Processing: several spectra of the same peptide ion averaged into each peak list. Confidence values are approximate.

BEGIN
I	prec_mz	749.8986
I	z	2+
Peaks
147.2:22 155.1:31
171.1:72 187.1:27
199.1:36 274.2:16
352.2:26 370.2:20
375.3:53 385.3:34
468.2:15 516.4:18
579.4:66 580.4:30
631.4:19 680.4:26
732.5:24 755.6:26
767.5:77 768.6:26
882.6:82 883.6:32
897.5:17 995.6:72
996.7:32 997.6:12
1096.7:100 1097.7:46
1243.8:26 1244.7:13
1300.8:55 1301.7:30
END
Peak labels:
1096.7: y10
882.6: y8
767.5: y7
995.6: y9
171.1: a2
579.4: y5
1300.8: y12
375.3: a4 or y7-H2O²⁺
1097.7: y10+i
199.1: b2
385.3: b4-H2O
996.7: y9+i
883.6: y8+i
1301.7: y12+i
580.4: y5+i
768.6: y7+i
352.2: y3-NH3
1243.8: y11
680.4: y6
732.5: b7
1244.7: y11+i
Call: TPGFTLDSTPLPPR
Confidence: 99%
PTMs: none
Calculated monoisotopic mass: 1497.7827 Da

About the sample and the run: The material is from Zea mays. Precursors were fragmented using HCD. Fragment tolerance: 0.5 m/z.